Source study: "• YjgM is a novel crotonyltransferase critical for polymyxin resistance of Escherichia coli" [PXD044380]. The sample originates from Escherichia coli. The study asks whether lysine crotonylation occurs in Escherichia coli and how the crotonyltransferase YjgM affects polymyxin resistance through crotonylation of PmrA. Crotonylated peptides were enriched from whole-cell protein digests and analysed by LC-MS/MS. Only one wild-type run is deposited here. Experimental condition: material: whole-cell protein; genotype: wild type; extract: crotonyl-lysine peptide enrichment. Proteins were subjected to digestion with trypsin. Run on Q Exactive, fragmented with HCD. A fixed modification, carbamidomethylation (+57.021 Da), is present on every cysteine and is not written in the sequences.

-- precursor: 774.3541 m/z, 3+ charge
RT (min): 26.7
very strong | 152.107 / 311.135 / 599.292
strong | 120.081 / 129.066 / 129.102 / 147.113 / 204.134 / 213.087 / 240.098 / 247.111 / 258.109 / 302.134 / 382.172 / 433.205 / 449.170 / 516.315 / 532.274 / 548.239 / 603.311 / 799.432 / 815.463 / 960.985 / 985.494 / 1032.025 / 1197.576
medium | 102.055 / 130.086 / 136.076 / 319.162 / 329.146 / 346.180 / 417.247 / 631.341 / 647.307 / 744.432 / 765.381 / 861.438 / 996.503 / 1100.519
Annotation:
y1 +K: 147.11
y2 +G: 204.13
y3 +D: 319.16
y4 +N: 433.21
y5 +V: 532.27
y6 +A: 603.31
y7 +K(cr): 799.43
y9 +GE: 985.49
y10 +D: 1100.52
y11 +P: 1197.58
y11^2: 599.29
b3 +SDV: 302.13
b4 +M(ox): 449.17
b5 +V: 548.24
b6 +V: 647.31
y1-H2O: 129.10
y1-NH3: 130.09
internal-PD: 213.09
internal-VM(ox): 247.11
internal-VND: 329.15
internal-VM(ox)V: 346.18
imm(E): 102.06
imm(F): 120.08
Assignment: SDVM(ox)VVGFDGTPDGEK(cr)AVNDGK
Conf.: probable, 90%
Other contenders: -
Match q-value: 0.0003 | Observed mass: 2320.040 Da | Order not shown by the fragments: S1-V3, G7-T11, G14-E15